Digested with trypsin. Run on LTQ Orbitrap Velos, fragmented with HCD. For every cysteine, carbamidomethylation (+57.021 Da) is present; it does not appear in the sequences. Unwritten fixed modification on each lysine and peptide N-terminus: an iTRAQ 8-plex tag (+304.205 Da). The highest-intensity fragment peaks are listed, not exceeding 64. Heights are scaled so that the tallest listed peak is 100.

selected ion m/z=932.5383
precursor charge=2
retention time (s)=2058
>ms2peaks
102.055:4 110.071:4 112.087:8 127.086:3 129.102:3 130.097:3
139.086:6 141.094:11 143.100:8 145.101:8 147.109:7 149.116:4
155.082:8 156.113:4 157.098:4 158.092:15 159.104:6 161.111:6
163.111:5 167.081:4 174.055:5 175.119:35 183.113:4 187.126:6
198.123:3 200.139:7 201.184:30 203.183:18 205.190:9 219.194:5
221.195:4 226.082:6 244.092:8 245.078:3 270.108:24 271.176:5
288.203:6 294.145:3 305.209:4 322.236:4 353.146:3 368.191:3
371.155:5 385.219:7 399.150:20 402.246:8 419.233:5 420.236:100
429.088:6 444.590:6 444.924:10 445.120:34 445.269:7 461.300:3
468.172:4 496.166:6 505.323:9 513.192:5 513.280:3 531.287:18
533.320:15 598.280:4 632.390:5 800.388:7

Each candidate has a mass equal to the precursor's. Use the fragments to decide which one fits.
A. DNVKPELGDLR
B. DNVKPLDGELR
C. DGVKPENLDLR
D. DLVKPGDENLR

(D)
b and y ions that find a matching peak: 3 for A, 3 for B, 3 for C and 8 for D.

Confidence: 99%
Assigned peaks:
102.055 → imm. E
112.087 → imm. R-NH3
158.092 → y1-NH3
175.119 → y1
270.108 → PGD internal
271.176 → y2-NH3
288.203 → y2
305.209 → cleaved tag
385.219 → y3-NH3
399.150 → PGDE internal
402.246 → y3
420.236 → b1
505.323 → a2
513.192 → PGDEN internal
513.280 → y4-H2O
531.287 → y4
533.320 → b2
632.390 → b3
800.388 → y7